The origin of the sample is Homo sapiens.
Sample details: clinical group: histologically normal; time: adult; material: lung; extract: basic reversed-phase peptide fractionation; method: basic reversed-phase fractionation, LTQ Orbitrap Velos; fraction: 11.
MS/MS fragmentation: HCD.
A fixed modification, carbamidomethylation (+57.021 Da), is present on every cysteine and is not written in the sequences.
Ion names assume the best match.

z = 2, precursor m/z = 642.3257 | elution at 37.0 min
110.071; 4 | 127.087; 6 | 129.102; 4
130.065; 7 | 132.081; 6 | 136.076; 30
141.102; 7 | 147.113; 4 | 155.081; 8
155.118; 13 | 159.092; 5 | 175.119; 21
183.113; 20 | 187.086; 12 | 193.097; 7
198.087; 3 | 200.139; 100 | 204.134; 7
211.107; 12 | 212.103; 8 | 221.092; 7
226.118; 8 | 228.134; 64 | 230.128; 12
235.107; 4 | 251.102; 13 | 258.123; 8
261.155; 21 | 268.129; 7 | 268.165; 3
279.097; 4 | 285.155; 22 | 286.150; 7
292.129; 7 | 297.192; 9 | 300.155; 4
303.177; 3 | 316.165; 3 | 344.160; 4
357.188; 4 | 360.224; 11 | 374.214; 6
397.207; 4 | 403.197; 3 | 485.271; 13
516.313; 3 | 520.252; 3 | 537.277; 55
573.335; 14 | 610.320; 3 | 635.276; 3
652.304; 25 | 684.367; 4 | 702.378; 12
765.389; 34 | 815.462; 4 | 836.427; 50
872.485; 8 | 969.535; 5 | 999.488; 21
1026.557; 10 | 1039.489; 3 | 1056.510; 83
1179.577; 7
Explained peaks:
| m/z | ion |
|---|---|
| 136.08 | imm. Y |
| 175.12 | y1 |
| 193.10 | int GY-CO |
| 200.14 | a2 |
| 211.11 | b2-NH3 |
| 221.09 | int GY |
| 228.13 | b2 |
| 235.11 | int YA |
| 251.10 | int DY-CO |
| 268.13 | b3-NH3 |
| 279.10 | int DY |
| 285.16 | b3 |
| 286.15 | y2-NH3 |
| 292.13 | int GYA |
| 300.16 | int ALD |
| 303.18 | y2 |
| 357.19 | y3-NH3 |
| 374.21 | y3 |
| 520.25 | y4-NH3 |
| 537.28 | y4 |
| 635.28 | y5-NH3 |
| 652.30 | y5 |
| 765.39 | y6 |
| 836.43 | y7 |
| 999.49 | y8 |
| 1039.49 | y9-NH3 |
| 1056.51 | y9 |
Potential peptides: {"NLGYALDYAQR": "secure"}
Modified residues: none | Theoretical neutral mass: 1282.6306 Da | Intensity explained: 68% | Bond coverage: 9 of 10 | Protein: Collagen alpha-3(VI) chain (COL6A3, P12111) | Protein positions: 915-925 | Precursor neutral mass: 1282.637 Da | Order taken from the database: N1-L2